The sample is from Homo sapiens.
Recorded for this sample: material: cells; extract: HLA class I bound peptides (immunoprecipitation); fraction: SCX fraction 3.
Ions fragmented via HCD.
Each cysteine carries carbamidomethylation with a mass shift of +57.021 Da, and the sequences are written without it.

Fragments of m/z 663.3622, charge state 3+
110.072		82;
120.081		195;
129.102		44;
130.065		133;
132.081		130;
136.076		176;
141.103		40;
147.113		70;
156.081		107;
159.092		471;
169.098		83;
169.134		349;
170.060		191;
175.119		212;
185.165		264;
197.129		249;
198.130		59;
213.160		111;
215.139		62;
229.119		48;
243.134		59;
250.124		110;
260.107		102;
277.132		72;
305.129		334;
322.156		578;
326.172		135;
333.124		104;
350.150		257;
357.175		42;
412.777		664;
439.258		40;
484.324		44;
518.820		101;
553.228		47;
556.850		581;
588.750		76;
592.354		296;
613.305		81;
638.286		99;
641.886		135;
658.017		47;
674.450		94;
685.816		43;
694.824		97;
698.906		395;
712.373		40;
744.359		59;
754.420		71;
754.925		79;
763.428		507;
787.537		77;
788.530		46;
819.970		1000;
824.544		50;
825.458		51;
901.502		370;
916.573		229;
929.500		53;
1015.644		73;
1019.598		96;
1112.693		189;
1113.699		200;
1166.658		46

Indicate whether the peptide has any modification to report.
No, none.

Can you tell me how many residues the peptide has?
16 residues.

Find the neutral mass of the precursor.
Take the m/z, subtract 1.00728, multiply what remains by 3, and you get 1987.065 Da.

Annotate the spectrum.
175.119 is y1 +R; 484.324 is y4 +PIV; 824.544 is y7 +LRA; 412.777 is y7++; 518.820 is y9++ +PD; 592.354 is y10++ +F; 641.886 is y11++ +V; 698.906 is y12++ +N; 763.428 is y13++ +E; 819.970 is y14++ +L; 901.502 is y15++ +Y; 350.150 is b2 +WY; 1019.598 is y9-NH3; 1166.658 is y10-NH3; 754.420 is y13-H2O++; 322.156 is a2; 141.103 is int. AP-CO; 169.098 is int. AP; 185.165 is int. IV-CO; 213.160 is int. IV; 215.139 is int. LE-CO; 229.119 is int. DL; 243.134 is int. LE; 326.172 is int. PDL; 357.175 is int. LEN; 120.081 is F immonium; 136.076 is Y immonium; 159.092 is W immonium; 754.925 is y13-H2O++ 13C

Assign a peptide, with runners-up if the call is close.
  WYLENVFPDLRAPIVR, probability 99%